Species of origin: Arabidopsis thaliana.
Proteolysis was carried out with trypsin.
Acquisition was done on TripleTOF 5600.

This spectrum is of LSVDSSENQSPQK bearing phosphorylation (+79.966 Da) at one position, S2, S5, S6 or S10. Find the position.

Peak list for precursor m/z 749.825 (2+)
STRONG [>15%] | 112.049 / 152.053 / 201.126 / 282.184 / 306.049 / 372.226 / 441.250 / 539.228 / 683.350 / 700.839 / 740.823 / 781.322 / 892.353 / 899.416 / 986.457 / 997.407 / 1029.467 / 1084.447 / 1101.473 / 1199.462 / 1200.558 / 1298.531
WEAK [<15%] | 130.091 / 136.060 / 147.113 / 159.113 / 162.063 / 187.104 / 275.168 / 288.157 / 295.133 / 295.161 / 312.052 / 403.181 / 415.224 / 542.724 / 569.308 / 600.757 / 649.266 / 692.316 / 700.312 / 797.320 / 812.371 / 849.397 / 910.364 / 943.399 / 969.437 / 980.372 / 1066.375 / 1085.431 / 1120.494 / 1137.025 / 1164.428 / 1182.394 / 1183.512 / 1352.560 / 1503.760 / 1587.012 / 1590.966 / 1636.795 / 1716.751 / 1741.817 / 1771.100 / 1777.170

Supporting ion data: y4+ at 539.228, y6+ at 781.322 and y7+ at 910.364. Fit: S10, not S6. The evidence from y4+ at 539.228, y6+ at 781.322 and y8+ at 997.407 fits S10 and not S5. Ion evidence (y8+ at 997.407, y9+ at 1084.447 and y10+ at 1199.462) fits S10, not S2. LSVDSSENQS[Phospho]PQK, with S10 as the site.

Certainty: 0.99
Fragment ions: 1199.462 -> y10+ | 1084.447 -> y9+ | 372.226 -> y3+ | 1101.473 -> y10-H3PO4+ | 997.407 -> y8+ | 700.839 -> precursor-H3PO4++ | 899.416 -> y8-H3PO4+ | 683.350 -> y6-H3PO4+ | 986.457 -> y9-H3PO4+ | 781.322 -> y6+ | 201.126 -> b2+ | 282.184 -> b3-H2O+ | 740.823 -> precursor-H2O++ | 1298.531 -> y11+ | 539.228 -> y4+ | 892.353 -> y7-H2O+ | 1200.558 -> y11-H3PO4+ | 441.250 -> y4-H3PO4+ | 1029.467 -> b10-H3PO4+ | 910.364 -> y7+ | 275.168 -> y2+ | 415.224 -> b4+ | 542.724 -> y9++ | 569.308 -> y5-H3PO4+ | 649.266 -> y5-H2O+ | 700.312 -> b7-H2O+ | 1352.560 -> b12+ | 147.113 -> y1+ | 943.399 -> b9-NH3+ | 980.372 -> y8-NH3+